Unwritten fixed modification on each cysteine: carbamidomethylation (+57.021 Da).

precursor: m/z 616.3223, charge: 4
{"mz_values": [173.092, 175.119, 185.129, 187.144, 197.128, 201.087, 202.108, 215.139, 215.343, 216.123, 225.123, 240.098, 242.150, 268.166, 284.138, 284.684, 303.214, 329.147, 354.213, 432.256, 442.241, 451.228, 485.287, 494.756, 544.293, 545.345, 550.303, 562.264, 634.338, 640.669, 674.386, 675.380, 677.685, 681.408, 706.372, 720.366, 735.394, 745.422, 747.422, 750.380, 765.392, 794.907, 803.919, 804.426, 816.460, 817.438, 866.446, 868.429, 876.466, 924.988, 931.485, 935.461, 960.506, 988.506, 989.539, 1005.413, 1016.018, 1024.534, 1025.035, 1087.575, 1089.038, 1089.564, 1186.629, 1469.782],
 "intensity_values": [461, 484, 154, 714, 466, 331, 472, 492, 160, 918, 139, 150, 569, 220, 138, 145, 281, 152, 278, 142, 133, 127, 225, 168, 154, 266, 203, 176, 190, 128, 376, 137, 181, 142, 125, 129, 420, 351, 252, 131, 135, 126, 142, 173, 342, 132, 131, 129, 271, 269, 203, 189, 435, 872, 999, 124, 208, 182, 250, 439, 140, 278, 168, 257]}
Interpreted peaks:
988.506: y9
187.144: a2
215.139: b2
175.119: y1
197.128: b2-H2O
173.092: int TA
1087.575: y10
960.506: y17++
735.394: y13++
674.386: y5
745.422: y6
816.460: y7
201.087: int AE
303.214: y2
924.988: y16++
545.345: y4
1469.782: y13
1025.035: y18++ 13C
268.166: b3-H2O
1016.018: b19++
931.485: y8
1024.534: y18++
804.426: y14++ 13C
494.756: y9++
1186.629: y11
544.293: y10++
185.129: int AL
329.147: int AEQ
803.919: y14++
432.256: y3
1089.038: y19++
284.138: int PW
868.429: y15++
640.669: y17+++
451.228: int ALEH
794.907: y14-H2O++
Best match: ITAEQALEHPWVVGDAAELEKR [confident, 99%]
Modified residues: none; Source protein: non-specific serine/threonine protein kinase (CAMK, D8LK20); Position in protein: 315-336; Organism: Ectocarpus siliculosus

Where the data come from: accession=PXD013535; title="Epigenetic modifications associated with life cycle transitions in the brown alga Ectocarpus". This sample is of Ectocarpus siliculosus origin. Proteins were cut into peptides with trypsin. Instrument = Q Exactive HF-X; fragmentation = HCD.